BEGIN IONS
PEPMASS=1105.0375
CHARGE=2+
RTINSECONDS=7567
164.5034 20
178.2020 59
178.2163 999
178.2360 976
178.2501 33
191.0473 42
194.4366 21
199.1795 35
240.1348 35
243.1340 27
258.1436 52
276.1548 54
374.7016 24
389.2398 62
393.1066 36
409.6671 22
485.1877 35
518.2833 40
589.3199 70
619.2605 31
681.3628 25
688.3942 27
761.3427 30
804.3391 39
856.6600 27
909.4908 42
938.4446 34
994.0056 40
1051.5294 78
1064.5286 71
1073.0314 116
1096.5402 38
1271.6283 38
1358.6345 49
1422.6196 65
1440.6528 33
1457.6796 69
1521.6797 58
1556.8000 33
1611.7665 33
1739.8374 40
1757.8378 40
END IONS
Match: [Carbamyl]-M[Oxidation]SDLIYRPEEEVVAELEK
ID confidence: 0.90
Modifications: carbamylation on the N-terminus and oxidation on M1
Elemental formula: C95H153N23O35S
Monoisotopic mass: 2208.0620 Da
Cleavages seen: 9 of 17
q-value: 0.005
Measured neutral mass: 2208.060 Da
Order not fixed by the main ion series: S2-D3, L4-R7, P8-E11, E17-K18
Fragment annotation: 191.0473 -> b1, 258.1436 -> y2-H2O, 276.1548 -> y2, 389.2398 -> y3, 393.1066 -> b3, 518.2833 -> y4, 589.3199 -> y5, 688.3942 -> y6, 761.3427 -> b12^2, 938.4446 -> b7, 1073.0314 -> parent-CH4SO^2, 1096.5402 -> parent-NH3^2, 1271.6283 -> y11, 1422.6196 -> b11, 1457.6796 -> b12-CH4SO, 1521.6797 -> b12

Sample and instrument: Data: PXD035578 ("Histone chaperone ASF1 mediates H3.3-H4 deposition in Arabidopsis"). Biological source: Arabidopsis thaliana. Sample details: strain: Col-0; method: IP-MS, 140 min gradient, Orbitrap. Digested with trypsin. Fragmentation technique: HCD.